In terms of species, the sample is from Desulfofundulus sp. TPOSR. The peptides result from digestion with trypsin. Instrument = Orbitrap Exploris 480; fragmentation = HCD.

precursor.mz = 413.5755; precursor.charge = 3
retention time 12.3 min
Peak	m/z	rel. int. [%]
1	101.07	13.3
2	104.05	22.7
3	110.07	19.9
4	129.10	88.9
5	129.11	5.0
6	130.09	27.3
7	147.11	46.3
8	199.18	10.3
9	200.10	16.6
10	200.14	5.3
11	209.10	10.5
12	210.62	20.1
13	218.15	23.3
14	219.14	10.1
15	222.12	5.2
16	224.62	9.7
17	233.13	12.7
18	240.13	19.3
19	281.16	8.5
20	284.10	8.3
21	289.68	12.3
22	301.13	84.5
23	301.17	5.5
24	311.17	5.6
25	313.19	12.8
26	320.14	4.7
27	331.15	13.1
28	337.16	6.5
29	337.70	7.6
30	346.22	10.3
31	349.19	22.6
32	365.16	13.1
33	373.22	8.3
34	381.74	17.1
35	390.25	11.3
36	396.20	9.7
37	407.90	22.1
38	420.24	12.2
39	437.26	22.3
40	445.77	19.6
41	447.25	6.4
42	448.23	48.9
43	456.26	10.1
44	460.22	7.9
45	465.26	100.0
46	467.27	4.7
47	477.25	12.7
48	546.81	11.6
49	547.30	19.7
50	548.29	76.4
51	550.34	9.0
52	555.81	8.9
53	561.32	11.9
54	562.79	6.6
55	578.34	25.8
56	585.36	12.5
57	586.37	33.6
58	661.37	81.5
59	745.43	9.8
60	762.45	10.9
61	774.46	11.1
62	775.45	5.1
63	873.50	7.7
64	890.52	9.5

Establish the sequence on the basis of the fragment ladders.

The uncharged mass of the precursor at m/z 413.5755 (3+) is 1237.705 Da.

The y ions, taken from the C-terminus, build up from water plus a proton (19.018):
y1 147.11: +128.09 = K
y2 218.15: +71.04 = A
y3 349.19: +131.04 = M
y4 477.25: +128.06 = Q
y5 548.29: +71.04 = A
y6 661.37: +113.08 = L/I
y7 774.46: +113.09 = L/I
Subtract the last y ion from the whole peptide (MH+): 464.25 = a gap, left open

b ladder (N-terminus first), start = proton (1.007):
b(n) 465.26: +464.25 = a gap, left open
b(n) 578.34: +113.08 = L/I
b(n) 890.52: +312.18 = a gap, left open
How far from the last b ion to MH+ minus water? 330.18 = a gap, left open

The steps fix [gap 464.25]LLAQMAK, where a mass stands for residues that they leave open. L = Leu or Ile.

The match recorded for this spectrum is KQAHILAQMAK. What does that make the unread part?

KQAH weighs 464.250, for the gap of 464.25.
The peptide's calculated mass is 1237.697 Da.

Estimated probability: 0.99
Annotation:
465.26,b4
129.10,y1-H2O
661.37,y6
548.29,y5
448.23,b4-NH3
147.11,y1
130.09,y1-NH3
578.34,b5
218.15,y2
104.05,Imm-M
349.19,y3
437.26,b8-NH3^2+
407.90,prec-NH3^3+
110.07,Imm-H
547.30,y10-NH3^2+
445.77,b8^2+
240.13,b2-NH3
381.74,b7^2+
200.10,internal QA
101.07,Imm-Q
331.15,internal AQM
313.19,internal LAQ
233.13,b4^2+
477.25,y4
289.68,b5^2+
561.32,b5-NH3
546.81,b10^2+
774.46,y7
209.10,internal AH
346.22,b6^2+
456.26,y8^2+
224.62,b4-NH3^2+
890.52,b8
555.81,y10^2+
281.16,b5-NH3^2+
373.22,b7-NH3^2+
460.22,y4-NH3
873.50,b8-NH3
337.70,b6-NH3^2+
337.16,internal QAH
447.25,b4-H2O
311.17,b3-NH3
200.14,y2-H2O